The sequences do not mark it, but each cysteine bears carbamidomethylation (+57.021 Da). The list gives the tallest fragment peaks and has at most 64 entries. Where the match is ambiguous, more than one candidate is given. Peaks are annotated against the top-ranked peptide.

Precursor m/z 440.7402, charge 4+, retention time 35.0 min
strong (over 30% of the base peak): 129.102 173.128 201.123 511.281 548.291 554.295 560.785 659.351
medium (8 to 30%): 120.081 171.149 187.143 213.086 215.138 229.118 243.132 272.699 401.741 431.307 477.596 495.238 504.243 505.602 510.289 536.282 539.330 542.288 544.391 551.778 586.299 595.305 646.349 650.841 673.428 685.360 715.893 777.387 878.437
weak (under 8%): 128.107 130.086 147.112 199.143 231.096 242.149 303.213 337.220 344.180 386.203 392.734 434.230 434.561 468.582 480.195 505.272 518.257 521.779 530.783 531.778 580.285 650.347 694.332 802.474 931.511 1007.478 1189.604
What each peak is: y1 (147.112), y2 (303.213), y3 (431.307), y4 (544.391), y4 2+ (272.699), y5 (673.428), y5 2+ (337.220), y6 (802.474), y6 2+ (401.741), y7 (931.511), y8 2+ (530.783), y9 (1189.604), y9 2+ (595.305), y10 2+ (659.351), y11 2+ (715.893), y11 3+ (477.596), y12 3+ (511.281), y13 3+ (554.295), b2 (229.118), y1-H2O (129.102), y1-NH3 (130.086), y6-H2O 2+ (392.734), y8-H2O 2+ (521.779), y9-H2O 2+ (586.299), y10-H2O 2+ (650.347), y10-NH3 2+ (650.841), a2 (201.123), int ETL (344.180)
Shortlist:
* VETLKEEEEELKRK, 0.99
Modifications: none
Formula: C75H130N20O28
Precursor error: -2.6 ppm
Cleavages seen: 13 of 13
Probable co-eluting peptide: SIIETMKDQQK [z=3] - y4 (518.257), y5 (646.349), y6 (777.387), y7 (878.437), y8 (1007.478)

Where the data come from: Sample origin: Homo sapiens. Proteolysis was carried out with trypsin. The data were collected using HCD fragmentation.